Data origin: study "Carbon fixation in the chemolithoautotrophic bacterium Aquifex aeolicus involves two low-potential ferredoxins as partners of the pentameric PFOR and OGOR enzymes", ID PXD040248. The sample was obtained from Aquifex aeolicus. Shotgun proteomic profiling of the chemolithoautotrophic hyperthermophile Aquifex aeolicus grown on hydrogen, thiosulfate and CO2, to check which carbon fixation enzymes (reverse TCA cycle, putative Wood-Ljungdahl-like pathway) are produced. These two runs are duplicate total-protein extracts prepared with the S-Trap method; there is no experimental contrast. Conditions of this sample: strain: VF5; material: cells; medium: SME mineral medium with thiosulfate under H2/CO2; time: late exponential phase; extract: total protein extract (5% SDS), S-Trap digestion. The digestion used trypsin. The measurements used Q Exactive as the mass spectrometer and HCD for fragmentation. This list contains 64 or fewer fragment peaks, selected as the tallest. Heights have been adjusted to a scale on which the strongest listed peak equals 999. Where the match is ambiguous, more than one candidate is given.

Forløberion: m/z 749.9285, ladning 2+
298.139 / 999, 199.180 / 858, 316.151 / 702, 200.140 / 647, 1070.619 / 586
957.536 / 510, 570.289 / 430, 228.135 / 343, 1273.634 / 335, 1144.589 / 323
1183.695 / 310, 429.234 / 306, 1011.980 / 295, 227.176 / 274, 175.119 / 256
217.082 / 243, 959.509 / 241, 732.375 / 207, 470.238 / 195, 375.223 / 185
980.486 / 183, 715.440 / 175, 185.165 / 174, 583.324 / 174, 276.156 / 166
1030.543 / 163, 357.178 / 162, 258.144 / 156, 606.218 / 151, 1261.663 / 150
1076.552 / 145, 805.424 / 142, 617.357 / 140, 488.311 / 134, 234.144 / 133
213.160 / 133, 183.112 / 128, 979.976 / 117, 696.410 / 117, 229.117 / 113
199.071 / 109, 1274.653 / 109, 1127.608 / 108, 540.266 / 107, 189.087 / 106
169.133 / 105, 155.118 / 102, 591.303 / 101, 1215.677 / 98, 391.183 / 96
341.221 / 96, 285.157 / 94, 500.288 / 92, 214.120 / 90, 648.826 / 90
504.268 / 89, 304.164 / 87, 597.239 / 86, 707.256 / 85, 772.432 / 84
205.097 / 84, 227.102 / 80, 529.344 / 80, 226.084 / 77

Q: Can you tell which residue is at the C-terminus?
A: Lysine [K].

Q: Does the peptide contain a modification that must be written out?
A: No, there is none to report.

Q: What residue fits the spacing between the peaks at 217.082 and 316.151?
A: The distance between the peaks is 99.069, which fits the residue mass of valine (V), 99.068.

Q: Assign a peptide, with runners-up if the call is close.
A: DTVIINQNLIVEK (99%)

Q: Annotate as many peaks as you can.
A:
y2: 276.16
y3: 375.22
y4: 488.31
y6: 715.44
y8: 957.54
y9: 1070.62
y10: 1183.70
b2: 217.08
b3: 316.15
b4: 429.23
y2-H2O: 258.14
b2-H2O: 199.07
b3-H2O: 298.14
a2: 189.09
internal INQN: 470.24
Further peaks fit a co-eluting peptide: NLENANLDLLDEK [z=2] - b2 228.14, b3 357.18, y3 391.18, y4 504.27, y6 732.38, y8 959.51, y9 1030.54, y10 1144.59, y11 1273.63